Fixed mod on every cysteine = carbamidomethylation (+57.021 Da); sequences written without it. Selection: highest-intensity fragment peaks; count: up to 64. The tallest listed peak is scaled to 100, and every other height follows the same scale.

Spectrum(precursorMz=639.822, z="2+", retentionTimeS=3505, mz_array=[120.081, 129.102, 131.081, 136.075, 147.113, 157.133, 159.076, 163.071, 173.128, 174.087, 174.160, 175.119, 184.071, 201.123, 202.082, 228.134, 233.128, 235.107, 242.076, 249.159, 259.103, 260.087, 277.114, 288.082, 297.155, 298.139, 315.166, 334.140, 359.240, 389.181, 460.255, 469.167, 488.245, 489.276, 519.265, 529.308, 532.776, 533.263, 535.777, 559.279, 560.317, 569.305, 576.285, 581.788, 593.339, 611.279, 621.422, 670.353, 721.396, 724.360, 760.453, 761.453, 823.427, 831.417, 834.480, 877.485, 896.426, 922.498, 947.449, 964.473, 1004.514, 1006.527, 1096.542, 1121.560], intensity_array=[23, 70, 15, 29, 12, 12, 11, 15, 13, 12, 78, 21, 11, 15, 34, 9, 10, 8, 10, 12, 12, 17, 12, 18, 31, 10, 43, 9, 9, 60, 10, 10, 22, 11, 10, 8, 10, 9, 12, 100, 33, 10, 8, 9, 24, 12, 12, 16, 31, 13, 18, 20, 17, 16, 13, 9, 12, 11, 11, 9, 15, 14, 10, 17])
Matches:
1. SANGDIQSFLAR | probable
Modified residues: none
Elemental formula: C54H87N17O19
Calculated monoisotopic mass: 1277.6364 Da
Cleavages seen: 7 of 11
Precursor neutral mass: 1277.629 Da
Order not shown by the fragments: S1-A2, G4-D5, S8-F9, L10-A11
Ion assignments: [(175.119, "y1"), (359.240, "y3"), (593.339, "y5"), (721.396, "y6"), (834.480, "y7"), (1006.527, "y9"), (159.076, "b2"), (489.276, "y4-NH3"), (131.081, "a2"), (120.081, "Imm-F")]

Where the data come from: Proteolysis was carried out with trypsin. Run on Q Exactive HF.